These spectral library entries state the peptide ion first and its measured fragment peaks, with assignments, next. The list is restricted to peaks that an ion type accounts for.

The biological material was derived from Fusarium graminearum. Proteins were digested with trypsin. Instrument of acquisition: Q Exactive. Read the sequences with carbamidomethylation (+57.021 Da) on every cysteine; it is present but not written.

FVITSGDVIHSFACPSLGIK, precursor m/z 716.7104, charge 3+
187.144 Th / 72 "internal-IT-CO"
215.140 Th / 92 "internal-IT"
219.150 Th / 999 "a2"
247.145 Th / 596 "b2"
251.151 Th / 55 "internal-IH"
260.198 Th / 60 "y2"
317.218 Th / 129 "y3"
355.199 Th / 49 "internal-PSLG"
430.303 Th / 56 "y4"
608.813 Th / 204 "y11²⁺"
614.390 Th / 246 "y6"
665.351 Th / 78 "y12²⁺"
774.420 Th / 81 "y7"
800.909 Th / 60 "y15²⁺"
801.412 Th / 116 "b8-H2O"
844.429 Th / 218 "y16²⁺"
894.955 Th / 259 "y17²⁺"
895.455 Th / 414 "y17²⁺+i"
951.495 Th / 188 "y18²⁺"
992.533 Th / 129 "y9"
1079.563 Th / 374 "y10"
1216.617 Th / 281 "y11"
1329.698 Th / 139 "y12"
Estimated probability: 0.99

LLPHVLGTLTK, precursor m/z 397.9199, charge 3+
84.082 Th / 76 "immonium K-NH3"
86.097 Th / 999 "immonium L/I"
110.072 Th / 149 "immonium H"
129.103 Th / 100 "y1-H2O"
130.087 Th / 65 "y1-NH3"
147.113 Th / 110 "y1"
199.181 Th / 410 "a2"
207.125 Th / 93 "internal-PH-CO"
209.140 Th / 72 "internal-HV-CO"
227.176 Th / 64 "b2"
230.150 Th / 42 "y2-H2O"
235.119 Th / 482 "internal-PH"
237.135 Th / 78 "internal-HV"
248.161 Th / 120 "y2"
254.151 Th / 29 "internal-LGT-H2O"
272.161 Th / 20 "internal-LGT"
334.188 Th / 66 "internal-PHV"
361.245 Th / 35 "y3"
371.229 Th / 17 "internal-VLGT"
425.761 Th / 21 "y8-H2O²⁺"
434.767 Th / 269 "y8²⁺"
447.273 Th / 21 "internal-LPHV"
462.293 Th / 18 "y4"
474.290 Th / 18 "y9-H2O²⁺"
483.294 Th / 137 "y9²⁺"
519.315 Th / 87 "y5"
605.344 Th / 26 "internal-PHVLGT"
614.387 Th / 23 "y6-H2O"
632.399 Th / 165 "y6"
713.454 Th / 20 "y7-H2O"
731.468 Th / 219 "y7"
868.528 Th / 42 "y8"
Estimated probability: 0.99

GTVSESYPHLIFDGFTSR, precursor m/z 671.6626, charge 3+
141.066 Th / 123 "b2-H2O"
159.077 Th / 202 "b2"
175.119 Th / 146 "y1"
187.108 Th / 116 "internal-VS"
207.125 Th / 156 "internal-PH-CO"
217.083 Th / 187 "internal-SE"
235.120 Th / 687 "internal-PH"
240.135 Th / 408 "b3-H2O"
286.104 Th / 179 "internal-SES-H2O"
304.114 Th / 182 "internal-SES"
348.202 Th / 155 "internal-PHL"
567.290 Th / 819 "y5"
596.812 Th / 323 "y10²⁺"
645.338 Th / 613 "y11²⁺"
645.838 Th / 734 "y11²⁺+i"
682.318 Th / 288 "y6"
826.400 Th / 111 "y14-NH3²⁺"
829.387 Th / 789 "y7"
834.910 Th / 107 "y14²⁺"
835.410 Th / 123 "y14²⁺+i"
878.424 Th / 375 "y15²⁺"
878.923 Th / 714 "y15²⁺+i"
942.469 Th / 999 "y8"
1055.556 Th / 781 "y9"
1192.612 Th / 264 "y10"
1289.668 Th / 658 "y11"
Estimated probability: 0.99

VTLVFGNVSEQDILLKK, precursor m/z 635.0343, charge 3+
147.113 Th / 144 "y1"
172.072 Th / 119 "internal-GN"
173.129 Th / 469 "a2"
183.113 Th / 313 "b2-H2O"
185.165 Th / 411 "internal-LV-CO"
187.145 Th / 300 "internal-TL-CO"
201.124 Th / 362 "b2"
205.098 Th / 94 "internal-FG"
213.160 Th / 152 "internal-LV"
215.140 Th / 260 "internal-TL"
271.140 Th / 86 "internal-GNV"
275.209 Th / 248 "y2"
296.198 Th / 551 "b3-H2O"
314.208 Th / 250 "b3"
319.141 Th / 397 "internal-FGN"
388.291 Th / 159 "y3"
418.210 Th / 191 "internal-VFGN"
501.377 Th / 225 "y4"
614.461 Th / 114 "y5"
672.384 Th / 227 "y12²⁺"
729.490 Th / 147 "y6"
737.407 Th / 103 "y13-NH3²⁺"
737.902 Th / 103 "y13-NH3²⁺+i"
745.917 Th / 437 "y13²⁺"
795.453 Th / 167 "y14²⁺"
857.550 Th / 214 "y7"
986.589 Th / 181 "y8"
1056.607 Th / 92 "y9-NH3"
1073.622 Th / 999 "y9"
1172.700 Th / 185 "y10"
1343.749 Th / 289 "y12"
Estimated probability: 0.99

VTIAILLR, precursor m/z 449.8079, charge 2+
72.082 Th / 925 "immonium V"
74.061 Th / 55 "immonium T"
86.097 Th / 984 "immonium L/I"
157.134 Th / 107 "internal-IA-CO"
158.093 Th / 42 "y1-NH3"
173.129 Th / 575 "a2"
175.119 Th / 275 "y1"
183.114 Th / 185 "b2-H2O"
185.129 Th / 136 "internal-IA"
187.145 Th / 260 "internal-TI-CO"
197.129 Th / 21 "internal-TI-H2O"
199.181 Th / 42 "internal-IL-CO"
201.124 Th / 385 "b2"
215.140 Th / 78 "internal-TI"
227.176 Th / 61 "internal-IL"
271.177 Th / 86 "y2-NH3"
286.177 Th / 61 "internal-TIA"
288.204 Th / 88 "y2"
296.197 Th / 169 "b3-H2O"
298.213 Th / 104 "internal-IAI"
314.209 Th / 24 "b3"
384.261 Th / 86 "y3-NH3"
385.244 Th / 26 "b4"
401.288 Th / 201 "y3"
411.298 Th / 49 "internal-IAIL"
514.373 Th / 429 "y4"
585.410 Th / 999 "y5"
698.494 Th / 636 "y6"
799.542 Th / 197 "y7"
Estimated probability: 0.99

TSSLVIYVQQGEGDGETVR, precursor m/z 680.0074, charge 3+
161.092 Th / 98 "a2"
175.119 Th / 188 "y1"
187.072 Th / 85 "internal-GE"
189.087 Th / 102 "b2"
201.124 Th / 131 "internal-SL"
213.160 Th / 85 "internal-LV"
228.135 Th / 150 "internal-VQ"
235.144 Th / 197 "internal-YV-CO"
249.160 Th / 133 "internal-IY-CO"
258.109 Th / 238 "b3-H2O"
263.139 Th / 90 "internal-YV"
277.155 Th / 148 "internal-IY"
300.193 Th / 112 "internal-SLV"
371.194 Th / 280 "b4-H2O"
375.235 Th / 204 "y3"
389.204 Th / 117 "b4"
391.198 Th / 110 "internal-YVQ"
470.262 Th / 203 "b5-H2O"
488.272 Th / 195 "b5"
515.234 Th / 105 "y10-H2O²⁺"
561.301 Th / 716 "y5"
579.266 Th / 295 "y11-H2O²⁺"
583.347 Th / 94 "b6-H2O"
601.355 Th / 129 "b6"
676.332 Th / 132 "y6"
733.350 Th / 741 "y7"
862.390 Th / 301 "y8"
901.401 Th / 92 "y9-H2O"
919.413 Th / 999 "y9"
1029.466 Th / 86 "y10-H2O"
1030.445 Th / 297 "y10-NH3"
1047.474 Th / 519 "y10"
1158.506 Th / 243 "y11-NH3"
1175.530 Th / 220 "y11"
1274.602 Th / 118 "y12"
Estimated probability: 0.99